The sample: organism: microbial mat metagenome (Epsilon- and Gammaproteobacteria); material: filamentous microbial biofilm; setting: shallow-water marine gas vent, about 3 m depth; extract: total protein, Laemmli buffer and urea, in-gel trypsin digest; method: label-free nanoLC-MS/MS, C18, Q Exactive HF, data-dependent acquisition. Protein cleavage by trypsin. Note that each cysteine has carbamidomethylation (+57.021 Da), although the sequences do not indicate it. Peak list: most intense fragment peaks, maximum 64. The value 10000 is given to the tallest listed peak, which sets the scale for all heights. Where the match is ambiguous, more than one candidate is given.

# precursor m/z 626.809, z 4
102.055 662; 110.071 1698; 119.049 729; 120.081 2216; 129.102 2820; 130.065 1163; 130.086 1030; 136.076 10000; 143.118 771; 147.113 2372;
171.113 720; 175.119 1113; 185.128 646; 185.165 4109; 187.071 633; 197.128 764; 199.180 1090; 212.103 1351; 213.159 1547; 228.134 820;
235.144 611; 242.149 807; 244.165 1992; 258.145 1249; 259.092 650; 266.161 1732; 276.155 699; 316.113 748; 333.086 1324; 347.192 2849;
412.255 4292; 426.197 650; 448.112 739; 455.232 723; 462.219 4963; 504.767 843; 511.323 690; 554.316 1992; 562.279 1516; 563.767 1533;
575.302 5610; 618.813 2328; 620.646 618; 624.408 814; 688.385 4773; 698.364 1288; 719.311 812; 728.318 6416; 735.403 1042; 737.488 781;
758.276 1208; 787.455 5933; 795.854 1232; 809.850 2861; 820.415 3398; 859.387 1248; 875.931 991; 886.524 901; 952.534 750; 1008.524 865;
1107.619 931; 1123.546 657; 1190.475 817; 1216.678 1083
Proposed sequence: HKPSFTPNVDCGDYVVIIN[+0.9840]AEK (very high, 99%)
Modifications: deamidation on N19
Calculated monoisotopic mass: 2503.2053 Da
Intensity explained: 68%
Backbone bonds with an ion: 14 of 21
Precursor neutral mass: 2503.207 Da
Stretches of unproven order: H1-K2, P3-T6, P7-N8, C11-D13
Fragment annotation: 102.06 imm(E), 110.07 imm(H), 120.08 imm(F), 129.10 y1-18, 130.09 y1-17, 136.08 imm(Y), 147.11 y1, 185.17 VI-28 internal, 187.07 N[+0.9840]A internal, 212.10 PN internal, 213.16 VI internal, 258.15 y2-18, 266.16 b2, 276.16 y2, 316.11 N[+0.9840]AE internal, 333.09 DCG internal, 347.19 y3, 426.20 PNVD internal, 448.11 DCGD internal, 455.23 b8^2, 462.22 y4, 504.77 b9^2, 562.28 b10^2, 575.30 y5, 688.39 y6, 698.36 b6, 719.31 b13-18^2, 728.32 b13^2, 787.46 y7, 809.85 b14^2, 859.39 b15^2, 886.52 y8, 1008.52 b9, 1123.55 b10